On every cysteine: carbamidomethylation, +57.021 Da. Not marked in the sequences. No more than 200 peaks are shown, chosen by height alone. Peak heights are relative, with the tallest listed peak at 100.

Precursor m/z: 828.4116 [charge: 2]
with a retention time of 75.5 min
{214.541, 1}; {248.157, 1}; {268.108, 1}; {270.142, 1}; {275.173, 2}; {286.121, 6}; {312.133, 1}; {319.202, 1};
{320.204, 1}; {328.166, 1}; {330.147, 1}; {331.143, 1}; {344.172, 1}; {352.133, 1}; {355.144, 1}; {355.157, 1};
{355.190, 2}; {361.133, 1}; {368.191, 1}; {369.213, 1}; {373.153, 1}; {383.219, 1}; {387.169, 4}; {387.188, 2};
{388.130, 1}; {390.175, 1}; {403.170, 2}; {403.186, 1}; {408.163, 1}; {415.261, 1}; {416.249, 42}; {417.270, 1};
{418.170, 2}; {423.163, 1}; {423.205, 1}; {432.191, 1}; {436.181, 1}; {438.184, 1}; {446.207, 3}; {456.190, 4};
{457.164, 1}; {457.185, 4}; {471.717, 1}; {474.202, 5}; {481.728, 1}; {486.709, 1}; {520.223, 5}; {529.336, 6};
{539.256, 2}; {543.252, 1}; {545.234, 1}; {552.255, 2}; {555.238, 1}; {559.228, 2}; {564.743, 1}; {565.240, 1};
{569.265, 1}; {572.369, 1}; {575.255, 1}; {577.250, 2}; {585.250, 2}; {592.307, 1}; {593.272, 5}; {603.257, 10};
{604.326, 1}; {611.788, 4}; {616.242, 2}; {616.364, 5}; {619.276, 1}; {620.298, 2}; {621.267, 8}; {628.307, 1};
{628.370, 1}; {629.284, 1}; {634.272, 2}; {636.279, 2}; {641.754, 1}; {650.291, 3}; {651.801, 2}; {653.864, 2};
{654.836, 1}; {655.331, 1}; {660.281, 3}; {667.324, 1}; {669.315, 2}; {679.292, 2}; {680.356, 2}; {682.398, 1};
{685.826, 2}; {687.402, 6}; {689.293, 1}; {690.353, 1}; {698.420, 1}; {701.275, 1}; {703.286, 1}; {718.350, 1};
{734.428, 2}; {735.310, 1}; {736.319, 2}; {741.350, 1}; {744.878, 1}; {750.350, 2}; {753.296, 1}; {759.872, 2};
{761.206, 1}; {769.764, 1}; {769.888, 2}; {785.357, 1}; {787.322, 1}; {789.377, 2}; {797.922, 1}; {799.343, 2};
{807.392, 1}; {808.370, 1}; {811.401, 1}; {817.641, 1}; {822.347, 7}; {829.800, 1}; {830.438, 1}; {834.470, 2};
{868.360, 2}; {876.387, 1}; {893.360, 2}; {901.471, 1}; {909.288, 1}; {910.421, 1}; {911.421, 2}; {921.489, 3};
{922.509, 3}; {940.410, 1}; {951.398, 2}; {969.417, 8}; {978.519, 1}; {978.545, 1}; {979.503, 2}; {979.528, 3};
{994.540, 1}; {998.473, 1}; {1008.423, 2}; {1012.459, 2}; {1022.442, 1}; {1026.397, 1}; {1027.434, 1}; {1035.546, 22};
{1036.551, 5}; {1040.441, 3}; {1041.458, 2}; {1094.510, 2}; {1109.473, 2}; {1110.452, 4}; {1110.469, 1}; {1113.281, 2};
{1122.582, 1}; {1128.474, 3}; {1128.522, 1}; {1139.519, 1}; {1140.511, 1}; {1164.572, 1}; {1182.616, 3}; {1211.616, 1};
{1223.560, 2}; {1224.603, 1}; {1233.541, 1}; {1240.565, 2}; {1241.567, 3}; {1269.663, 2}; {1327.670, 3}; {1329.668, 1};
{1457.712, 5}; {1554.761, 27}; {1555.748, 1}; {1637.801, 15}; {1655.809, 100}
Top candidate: TPMGSFGGSFASLPATK, confident, 99%
Modified residues: none
Elemental formula: C74H114N18O23S
Theoretical neutral mass: 1654.8025 Da
Precursor mass error: +3.7 ppm
Matched intensity: 61%
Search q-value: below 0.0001
Order not shown by the fragments: T16-K17
Identified fragments: y2 at 248.157 | y3 at 319.202 | y4 at 416.249 | y5 at 529.336 | y6 at 616.364 | y7 at 687.402 | y8 at 834.470 | y9 at 921.489 | y10 at 978.519 | y11 at 1035.546 | y12 at 1182.616 | y13 at 1269.663 | y15 at 1457.712 | y16 at 1554.761 | b3 at 330.147 | b4 at 387.169 | b5 at 474.202 | b6 at 621.267 | b8 at 735.310 | b9 at 822.347 | b10 at 969.417 | b11 at 1040.441 | b13 at 1240.565 | y14-H2O^2+ at 654.836 | y14-NH3^2+ at 655.331 | b3-H2O at 312.133 | b5-H2O at 456.190 | b6-H2O at 603.257 | b7-H2O at 660.281 | b10-H2O at 951.398 | b11-H2O at 1022.442 | b12-H2O at 1109.473 | a5 at 446.207 | a6 at 593.272 | a11 at 1012.459 | precursor at 1655.809 | internal PMG at 286.121 | internal ASLP at 369.213 | internal PMGS at 373.153 | internal PMGSF at 520.223 | y11 isotope at 1036.551 | b12-H2O isotope at 1110.469

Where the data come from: Sample origin: Schizosaccharomyces pombe 927. The enzyme used for digestion was trypsin. Mass spectrometer used: timsTOF Pro.